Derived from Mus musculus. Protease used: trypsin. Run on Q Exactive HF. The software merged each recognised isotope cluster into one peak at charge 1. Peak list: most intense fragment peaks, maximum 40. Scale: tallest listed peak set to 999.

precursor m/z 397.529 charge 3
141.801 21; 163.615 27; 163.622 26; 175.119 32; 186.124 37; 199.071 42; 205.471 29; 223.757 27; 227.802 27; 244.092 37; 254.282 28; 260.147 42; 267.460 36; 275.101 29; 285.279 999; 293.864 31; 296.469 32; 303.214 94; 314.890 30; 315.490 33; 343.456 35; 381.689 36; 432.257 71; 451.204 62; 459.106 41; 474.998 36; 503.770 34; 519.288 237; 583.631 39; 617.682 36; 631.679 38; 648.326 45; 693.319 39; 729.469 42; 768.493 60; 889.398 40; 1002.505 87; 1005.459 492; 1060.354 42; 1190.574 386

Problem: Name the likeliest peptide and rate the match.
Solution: GKNENESEKR (99%)

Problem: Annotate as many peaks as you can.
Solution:
y1: 175.119
b2: 186.124
y4 2+: 260.147
y2: 303.214
y6 2+: 381.689
y3: 432.257
y4: 519.288
y5: 648.326
y8: 1005.459
precursor: 1190.574

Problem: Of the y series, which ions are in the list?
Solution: y1, y2, y3, y4, y5, y6 and y8.

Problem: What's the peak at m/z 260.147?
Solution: m/z 260.147 is identified as y4 2+, representing the last 4 residues (SEKR), charge 2+.

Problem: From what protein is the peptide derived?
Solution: Eukaryotic translation initiation factor 1A, X-chromosomal (Eif1ax, Q8BMJ3), residues 15 to 24 (other genes whose proteins hold it: 15).

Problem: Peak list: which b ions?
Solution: b2.